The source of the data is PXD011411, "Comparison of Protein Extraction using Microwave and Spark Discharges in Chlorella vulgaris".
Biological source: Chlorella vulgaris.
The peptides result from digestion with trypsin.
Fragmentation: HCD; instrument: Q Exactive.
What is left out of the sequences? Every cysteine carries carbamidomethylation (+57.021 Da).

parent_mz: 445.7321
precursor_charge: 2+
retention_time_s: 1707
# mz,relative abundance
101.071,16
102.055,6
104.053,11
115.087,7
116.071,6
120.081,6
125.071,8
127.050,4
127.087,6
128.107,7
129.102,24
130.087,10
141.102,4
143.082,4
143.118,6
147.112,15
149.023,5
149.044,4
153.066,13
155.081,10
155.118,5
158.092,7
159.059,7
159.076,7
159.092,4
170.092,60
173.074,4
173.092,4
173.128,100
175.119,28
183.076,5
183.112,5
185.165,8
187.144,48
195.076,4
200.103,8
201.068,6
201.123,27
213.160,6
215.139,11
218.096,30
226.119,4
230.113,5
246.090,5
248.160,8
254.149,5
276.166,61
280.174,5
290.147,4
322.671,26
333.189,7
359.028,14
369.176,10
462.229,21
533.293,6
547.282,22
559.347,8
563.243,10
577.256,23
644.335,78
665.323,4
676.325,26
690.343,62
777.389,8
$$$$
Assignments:
y1	175.12
y3	333.19
y4	462.23
y5	577.26
y6	690.34
b2	201.12
y1-NH3	158.09
b2-H2O	183.11
a2	173.13
imm(E)	102.06
Call: TVLDESAR
Estimated probability: 99%
Modified residues: none
Formula: C36H63N11O15
Monoisotopic mass: 889.4505 Da
Mass error: -1.0 ppm
Intensity explained: 29%
Bond coverage: 5 of 7
Measured neutral mass: 889.450 Da
Residues the ladder does not order: T1-V2, S6-A7